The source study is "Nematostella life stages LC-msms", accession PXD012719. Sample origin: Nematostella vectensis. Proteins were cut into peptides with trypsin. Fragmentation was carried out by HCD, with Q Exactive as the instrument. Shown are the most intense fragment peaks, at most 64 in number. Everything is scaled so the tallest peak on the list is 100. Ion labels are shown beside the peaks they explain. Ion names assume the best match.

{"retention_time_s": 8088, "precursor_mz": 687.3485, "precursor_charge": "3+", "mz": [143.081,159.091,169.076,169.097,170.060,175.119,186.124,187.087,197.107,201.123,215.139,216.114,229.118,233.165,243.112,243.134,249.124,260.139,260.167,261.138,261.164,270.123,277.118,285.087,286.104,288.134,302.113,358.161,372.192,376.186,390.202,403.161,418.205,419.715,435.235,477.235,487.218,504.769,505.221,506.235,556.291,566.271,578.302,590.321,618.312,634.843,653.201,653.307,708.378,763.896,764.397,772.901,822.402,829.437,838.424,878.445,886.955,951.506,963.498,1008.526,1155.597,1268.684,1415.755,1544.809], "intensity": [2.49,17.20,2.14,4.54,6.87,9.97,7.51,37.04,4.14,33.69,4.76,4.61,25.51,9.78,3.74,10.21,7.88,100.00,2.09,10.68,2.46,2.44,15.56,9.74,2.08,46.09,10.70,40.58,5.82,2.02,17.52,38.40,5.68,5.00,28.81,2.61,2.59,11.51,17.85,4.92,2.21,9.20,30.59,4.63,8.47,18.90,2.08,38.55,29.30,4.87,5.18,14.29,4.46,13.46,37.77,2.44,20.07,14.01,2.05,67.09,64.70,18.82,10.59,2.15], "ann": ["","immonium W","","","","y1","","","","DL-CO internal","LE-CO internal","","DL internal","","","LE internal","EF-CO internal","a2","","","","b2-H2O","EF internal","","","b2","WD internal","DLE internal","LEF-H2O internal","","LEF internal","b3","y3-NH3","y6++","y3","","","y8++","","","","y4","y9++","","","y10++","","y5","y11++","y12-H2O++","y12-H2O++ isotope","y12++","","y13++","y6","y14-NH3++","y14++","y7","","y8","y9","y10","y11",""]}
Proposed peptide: TWDLEFLFGIK[Carbamidomethyl]SMPYR
Confidence in the match: 0.90
Other candidates: nothing close
PTMs: carbamidomethylation on K11; Chemical formula: C98H142N22O25S; Mass error: -0.0 ppm; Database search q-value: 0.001; Protein: Vitellogenin (NEMVEDRAFT_v1g205229, A7S177); Organism: Nematostella vectensis; Neutral mass: 2059.024 Da